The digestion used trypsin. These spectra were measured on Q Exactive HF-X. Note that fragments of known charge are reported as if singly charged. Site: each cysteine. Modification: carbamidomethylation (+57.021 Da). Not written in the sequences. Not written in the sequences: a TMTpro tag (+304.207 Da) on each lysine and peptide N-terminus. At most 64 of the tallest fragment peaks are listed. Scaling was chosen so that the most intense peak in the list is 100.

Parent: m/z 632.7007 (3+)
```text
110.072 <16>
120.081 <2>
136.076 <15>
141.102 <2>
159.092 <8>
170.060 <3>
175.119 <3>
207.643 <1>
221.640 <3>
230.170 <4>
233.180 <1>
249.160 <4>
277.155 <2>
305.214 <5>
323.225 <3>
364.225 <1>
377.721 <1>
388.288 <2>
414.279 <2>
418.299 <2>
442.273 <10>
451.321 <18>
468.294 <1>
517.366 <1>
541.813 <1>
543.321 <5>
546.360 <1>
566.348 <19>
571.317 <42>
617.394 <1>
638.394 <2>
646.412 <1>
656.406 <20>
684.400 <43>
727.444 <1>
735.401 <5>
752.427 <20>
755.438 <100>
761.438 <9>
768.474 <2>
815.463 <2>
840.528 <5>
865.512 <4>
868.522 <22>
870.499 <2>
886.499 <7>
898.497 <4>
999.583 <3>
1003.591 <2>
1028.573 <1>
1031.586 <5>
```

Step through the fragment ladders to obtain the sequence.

Charge 3+ and m/z 632.7007 put the neutral mass of the precursor at 1895.080 Da.

Take water plus a proton (19.018) as the start and read the y series from the C-terminus:
y1 451.321: +432.303 = K(+304.21)
y2 566.348: +115.027 = D
y3 752.427: +186.079 = W
y4 865.512: +113.085 = L/I
y5 1028.573: +163.061 = Y
Step from the last y ion to MH+: 867.51 = a stretch of undetermined residues

Series: b; read from: N-terminus; start: a proton (1.007):
b1 442.273: +441.266 = H with the terminal +304.21
b2 571.317: +129.044 = E
b3 684.400: +113.083 = L/I
b4 755.438: +71.038 = A
b5 868.522: +113.084 = L/I
b6 1031.586: +163.064 = Y

matched_peptide = HEIALYIWDK; calculated_mass = 1895.080 Da. Caveat: nothing in these steps tells L from I.

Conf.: almost certain, 99%
Annotated peaks: 755.438 [b4], 684.400 [b3], 571.317 [b2], 868.522 [b5], 752.427 [y3], 656.406 [a3], 566.348 [y2], 451.321 [y1], 110.072 [imm H], 136.076 [imm Y], 442.273 [b1], 159.092 [imm W], 735.401 [y3-17], 840.528 [a5], 543.321 [a2], 305.214 [cleaved tag], 1031.586 [b6], 865.512 [y4], 221.640 [b1(2+)], 1003.591 [a6], 277.155 [b2-18(2+)], 414.279 [a1], 727.444 [a4], 1028.573 [y5]